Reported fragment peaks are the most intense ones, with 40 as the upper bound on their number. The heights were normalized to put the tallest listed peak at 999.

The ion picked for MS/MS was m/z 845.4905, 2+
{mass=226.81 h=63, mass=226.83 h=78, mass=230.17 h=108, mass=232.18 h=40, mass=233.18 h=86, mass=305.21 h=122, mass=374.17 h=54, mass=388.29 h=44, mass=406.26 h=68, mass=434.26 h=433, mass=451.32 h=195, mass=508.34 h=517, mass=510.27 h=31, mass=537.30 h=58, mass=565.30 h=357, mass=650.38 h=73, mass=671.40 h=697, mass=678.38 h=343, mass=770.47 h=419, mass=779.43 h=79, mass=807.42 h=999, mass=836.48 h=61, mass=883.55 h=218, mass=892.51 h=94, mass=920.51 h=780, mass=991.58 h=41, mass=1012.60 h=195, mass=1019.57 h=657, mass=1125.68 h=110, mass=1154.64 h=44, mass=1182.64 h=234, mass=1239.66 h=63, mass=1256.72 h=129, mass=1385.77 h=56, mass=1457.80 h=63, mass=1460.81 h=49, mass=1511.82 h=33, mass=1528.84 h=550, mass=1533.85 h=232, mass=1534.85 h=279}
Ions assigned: y1 +K[TMTpro] at 451.32; y2 +G at 508.34; y3 +Y at 671.40; y4 +V at 770.47; y5 +I at 883.55; y6 +E at 1012.60; y7 +L at 1125.68; y8 +M at 1256.72; b1 +[TMTpro]-E at 434.26; b2 +M at 565.30; b3 +L at 678.38; b4 +E at 807.42; b5 +I at 920.51; b6 +V at 1019.57; b7 +Y at 1182.64; b8 +G at 1239.66; a1 at 406.26; a2 at 537.30; a3 at 650.38; a4 at 779.43; a5 at 892.51; a6 at 991.58; a7 at 1154.64; precursor-H2O++ at 836.48; int MLE at 374.17; intact tag at 305.21
Best match: [TMTpro]-EMLEIVYGK[TMTpro] (very strong, 99%)
Calculated mass: 1688.9668 Da | Intensity explained: 80% | Bonds covered: 8 of 8 | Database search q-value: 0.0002 | Taxon: Bdellovibrio bacteriovorus

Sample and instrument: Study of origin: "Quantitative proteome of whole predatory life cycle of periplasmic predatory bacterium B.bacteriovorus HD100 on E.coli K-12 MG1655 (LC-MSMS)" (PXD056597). Sample origin: Bdellovibrio bacteriovorus HD100. Conditions of this sample: strain: HD100 and K-12 MG1655; material: cell pellet; genotype: wild type; medium: Ca/HEPES buffer. Cleaved with trypsin. The experiment used Orbitrap Fusion Lumos as its mass spectrometer.